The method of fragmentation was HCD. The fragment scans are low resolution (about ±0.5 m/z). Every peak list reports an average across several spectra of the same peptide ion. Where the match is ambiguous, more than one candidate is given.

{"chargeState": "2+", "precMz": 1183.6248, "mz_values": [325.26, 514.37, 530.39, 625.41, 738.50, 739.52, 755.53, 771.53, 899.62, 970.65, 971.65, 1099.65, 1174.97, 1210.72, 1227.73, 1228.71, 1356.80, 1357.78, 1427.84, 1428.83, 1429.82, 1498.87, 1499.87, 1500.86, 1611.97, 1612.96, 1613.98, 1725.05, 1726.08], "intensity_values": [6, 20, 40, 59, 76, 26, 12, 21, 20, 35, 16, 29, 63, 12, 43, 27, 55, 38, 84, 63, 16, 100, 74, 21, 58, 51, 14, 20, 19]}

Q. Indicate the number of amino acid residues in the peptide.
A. Number of residues: 22.

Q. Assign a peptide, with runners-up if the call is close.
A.
1. QSGIQQLLAAEQEAQQIVNAAR: 99%

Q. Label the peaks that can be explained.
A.
- 514.37: b5
- 530.39: y5
- 625.41: b6-NH3 or y6-H2O
- 738.50: b7-NH3
- 739.52: b7-NH3 iso1
- 755.53: b7
- 771.53: y7
- 899.62: y8
- 970.65: y9
- 971.65: y9 iso1
- 1099.65: y10
- 1174.97: p-H2O²⁺
- 1210.72: y11-NH3
- 1227.73: y11
- 1228.71: y11 iso1
- 1356.80: y12
- 1357.78: y12 iso1
- 1427.84: y13
- 1428.83: y13 iso1
- 1498.87: y14
- 1499.87: y14 iso1
- 1611.97: y15
- 1612.96: y15 iso1
- 1725.05: y16
- 1726.08: y16 iso1

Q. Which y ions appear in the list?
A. y5, y7, y8, y9, y10, y11, y12, y13, y14, y15 and y16.

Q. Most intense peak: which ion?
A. The peak at m/z 1498.87 is assigned to y14, which represents the last 14 residues (AAEQEAQQIVNAAR), charge 1+.